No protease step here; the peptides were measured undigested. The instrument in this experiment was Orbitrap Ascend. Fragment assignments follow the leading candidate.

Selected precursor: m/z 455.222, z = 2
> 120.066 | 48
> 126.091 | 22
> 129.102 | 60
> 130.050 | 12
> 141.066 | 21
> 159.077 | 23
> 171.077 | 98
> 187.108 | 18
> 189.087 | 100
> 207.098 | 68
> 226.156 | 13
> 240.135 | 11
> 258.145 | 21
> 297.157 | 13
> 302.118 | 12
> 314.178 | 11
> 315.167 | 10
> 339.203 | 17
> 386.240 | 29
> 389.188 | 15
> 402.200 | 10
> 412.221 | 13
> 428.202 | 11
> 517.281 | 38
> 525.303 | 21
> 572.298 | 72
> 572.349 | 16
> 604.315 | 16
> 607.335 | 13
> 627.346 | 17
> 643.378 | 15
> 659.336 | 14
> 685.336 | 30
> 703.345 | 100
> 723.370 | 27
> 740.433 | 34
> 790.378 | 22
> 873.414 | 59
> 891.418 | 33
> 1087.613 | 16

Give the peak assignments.
120.066 is y1+ +T, 207.098 is y2+ +S, 723.370 is y7+, 315.167 is b3+ +GEK, 402.200 is b4+ +S, 703.345 is b7+ +GLM, 790.378 is b8+ +S, 189.087 is y2-H2O+, 297.157 is b3-H2O+, 685.336 is b7-H2O+, 159.077 is a2+, 240.135 is internal EK-H2O, 258.145 is internal EK, 386.240 is internal KSGL, 389.188 is internal SGLM

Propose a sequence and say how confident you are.
1. GEKSGLMST (0.99)

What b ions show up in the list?
b3, b4, b7 and b8.

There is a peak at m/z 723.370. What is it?
That peak, m/z 723.370, is y7+: the last 7 residues (KSGLMST), charge 1+.

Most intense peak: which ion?
Ion y2-H2O+ is the peak at m/z 189.087: the last 2 residues (ST), charge 1+ after loss of water.